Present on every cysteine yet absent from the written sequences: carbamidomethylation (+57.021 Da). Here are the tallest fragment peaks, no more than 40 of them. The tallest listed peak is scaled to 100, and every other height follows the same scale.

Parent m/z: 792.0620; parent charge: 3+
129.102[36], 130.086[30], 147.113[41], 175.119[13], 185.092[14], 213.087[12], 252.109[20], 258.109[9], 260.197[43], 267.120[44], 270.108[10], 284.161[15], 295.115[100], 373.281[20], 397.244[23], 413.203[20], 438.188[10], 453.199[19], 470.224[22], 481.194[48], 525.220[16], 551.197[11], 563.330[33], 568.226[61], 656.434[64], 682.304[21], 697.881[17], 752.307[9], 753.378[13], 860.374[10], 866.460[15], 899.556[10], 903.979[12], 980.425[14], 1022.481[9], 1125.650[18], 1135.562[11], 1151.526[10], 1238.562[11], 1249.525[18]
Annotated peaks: 147.113 is y1 +K; 260.197 is y2 +I; 373.281 is y3 +L; 656.434 is y6 +PSV; 899.556 is y8 +KD; 1125.650 is y10 +PE; 563.330 is y10 2+; 697.881 is y13 2+ +GPD; 903.979 is y17 2+; 295.115 is b3 +(+43.01)-GGH; 481.194 is b4 +W; 568.226 is b5 +S; 752.307 is b7 +PS; 980.425 is b9 +LD; 1249.525 is b12 +GPD; 129.102 is y1-H2O; 130.086 is y1-NH3; 267.120 is a3; 453.199 is a4; 185.092 is int SP; 213.087 is int PD; 270.108 is int DGP; 284.161 is int PSV; 397.244 is int PSVL; 413.203 is int PSLD; 470.224 is int DPEK; 682.304 is int PDPEKD
Top hit: (+43.01)-GGHWSPSLDGPDPEKDPSVLIK
Confidence: very strong
Lower-ranked matches: none
PTMs: carbamylation on the N-terminus | Chemical formula: C105H160N28O35 | Cleavages seen: 11 of 21 | Measured neutral mass: 2373.164 Da

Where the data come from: The sample analysed here came from Homo sapiens. Note that fragmentation was by HCD.